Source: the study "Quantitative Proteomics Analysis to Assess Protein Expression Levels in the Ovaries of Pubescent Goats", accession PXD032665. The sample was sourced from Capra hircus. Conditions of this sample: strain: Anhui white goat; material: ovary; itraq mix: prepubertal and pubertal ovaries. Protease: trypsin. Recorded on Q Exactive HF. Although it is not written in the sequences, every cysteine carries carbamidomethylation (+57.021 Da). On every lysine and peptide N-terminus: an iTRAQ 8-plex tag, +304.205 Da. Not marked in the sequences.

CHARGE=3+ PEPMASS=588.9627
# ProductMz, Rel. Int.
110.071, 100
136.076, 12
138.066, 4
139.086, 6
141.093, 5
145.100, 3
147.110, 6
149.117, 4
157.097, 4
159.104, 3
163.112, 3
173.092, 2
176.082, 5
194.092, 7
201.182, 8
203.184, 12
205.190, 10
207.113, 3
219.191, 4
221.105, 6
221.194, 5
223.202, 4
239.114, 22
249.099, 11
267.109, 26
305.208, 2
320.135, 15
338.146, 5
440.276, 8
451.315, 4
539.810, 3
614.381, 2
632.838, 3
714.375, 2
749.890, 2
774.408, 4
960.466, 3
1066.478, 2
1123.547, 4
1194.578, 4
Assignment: HEAYGECYK
Confidence: confident, 98%
Alternatives: none in contention
Mods: only the fixed ones | Chemical formula: C64[13C]14H117N19[15N]2O23S | Matched intensity: 39% | Backbone bonds with an ion: 6 of 8 | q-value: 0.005 | Protein: Collagen alpha-2(VI) chain (COL6A2, A0A8C2NYL9)
Peak labels: 110.071 is imm(H), 136.076 is imm(Y), 1194.578 is y7, 1123.547 is y6, 451.315 is y1, 774.408 is y3, 960.466 is y5, 614.381 is y2